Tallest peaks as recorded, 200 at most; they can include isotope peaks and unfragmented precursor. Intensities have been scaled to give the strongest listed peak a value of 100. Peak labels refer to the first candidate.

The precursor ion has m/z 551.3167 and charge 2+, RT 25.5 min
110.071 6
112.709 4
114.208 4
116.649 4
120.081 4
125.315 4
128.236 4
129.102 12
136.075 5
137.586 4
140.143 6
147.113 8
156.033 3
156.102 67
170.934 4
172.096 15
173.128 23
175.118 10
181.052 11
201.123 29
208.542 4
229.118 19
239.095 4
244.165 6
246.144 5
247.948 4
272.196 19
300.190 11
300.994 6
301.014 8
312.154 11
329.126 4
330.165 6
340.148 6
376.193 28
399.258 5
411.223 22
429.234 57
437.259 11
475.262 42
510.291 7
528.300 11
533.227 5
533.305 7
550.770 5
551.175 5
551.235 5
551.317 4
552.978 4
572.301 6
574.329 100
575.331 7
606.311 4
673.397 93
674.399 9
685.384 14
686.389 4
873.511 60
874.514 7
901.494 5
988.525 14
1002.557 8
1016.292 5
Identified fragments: y1 175.118, a2 201.123, b2 229.118, int. K(+72.02)V-CO 272.196, int. K(+72.02)V 300.190, int. EK(+72.02)-H2O 312.154, int. EK(+72.02) 330.165, y3 376.193, int. K(+72.02)VV 399.258, b3-H2O 411.223, b3 429.234, y7++ 437.259, y4 475.262, b4-H2O 510.291, b4 528.300, precursor++ 551.317, y5 574.329, y5 13C 575.331, y6 673.397, y6 13C 674.399, y7 873.511, y7 13C 874.514, y8 1002.557
Match: VEK(+72.02)VVVSNR
Estimated confidence: very likely, 90%
Close rivals: none found
PTMs: lactylation on K3 | Molecular formula: C47H84N14O16 | Precursor mass error: -0.1 ppm | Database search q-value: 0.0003 | Measured neutral mass: 1100.619 Da | Stretches of unproven order: S7-N8

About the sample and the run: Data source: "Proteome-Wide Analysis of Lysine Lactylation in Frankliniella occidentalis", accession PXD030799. The origin of the sample is Frankliniella sp. BIOUG14947-G11. Sample conditions: material: whole insect; extract: anti-lactyllysine immunoaffinity enrichment. Digestion enzyme: trypsin. Setup: Q Exactive HF, HCD.